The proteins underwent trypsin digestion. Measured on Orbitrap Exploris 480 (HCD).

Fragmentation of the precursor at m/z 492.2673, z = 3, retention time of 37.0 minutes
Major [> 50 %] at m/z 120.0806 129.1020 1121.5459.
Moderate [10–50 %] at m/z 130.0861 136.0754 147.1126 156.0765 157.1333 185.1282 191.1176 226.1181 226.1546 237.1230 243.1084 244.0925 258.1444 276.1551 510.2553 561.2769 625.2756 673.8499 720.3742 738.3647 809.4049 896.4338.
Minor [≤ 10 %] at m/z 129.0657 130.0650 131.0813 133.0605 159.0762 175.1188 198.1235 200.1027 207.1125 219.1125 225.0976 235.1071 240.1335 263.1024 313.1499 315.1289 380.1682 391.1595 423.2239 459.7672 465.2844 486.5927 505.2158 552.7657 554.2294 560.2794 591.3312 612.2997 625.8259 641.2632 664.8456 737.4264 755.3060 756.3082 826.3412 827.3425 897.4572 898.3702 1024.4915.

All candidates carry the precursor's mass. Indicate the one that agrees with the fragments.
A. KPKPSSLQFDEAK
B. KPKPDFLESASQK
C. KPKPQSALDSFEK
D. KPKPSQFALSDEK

C; KPKPQSALDSFEK. The matched b and y ions number 7 for A, 7 for B, 15 for C and 9 for D.

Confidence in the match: confident, 99%
Peak assignments:
| m/z | ion |
|---|---|
| 120.0806 | imm. F |
| 129.1020 | y1-H2O+ |
| 130.0861 | y1-NH3+ |
| 131.0813 | SA-CO internal |
| 147.1126 | y1+ |
| 157.1333 | AL-CO internal |
| 159.0762 | SA internal |
| 185.1282 | AL internal |
| 198.1235 | PQ-CO internal |
| 207.1125 | SF-CO internal |
| 226.1181 | PQ internal |
| 226.1546 | b2+ |
| 235.1071 | SF internal |
| 258.1444 | y2-H2O+ |
| 276.1551 | y2+ |
| 313.1499 | PQS internal |
| 423.2239 | y3+ |
| 486.5927 | parent-NH3+++ |
| 510.2553 | y4+ |
| 552.7657 | y10-NH3++ |
| 561.2769 | y10++ |
| 612.2997 | PQSALD internal |
| 625.2756 | y5+ |
| 664.8456 | b12++ |
| 673.8499 | y12++ |
| 737.4264 | b7+ |
| 738.3647 | y6+ |
| 809.4049 | y7+ |
| 896.4338 | y8+ |
| 1024.4915 | y9+ |
| 1121.5459 | y10+ |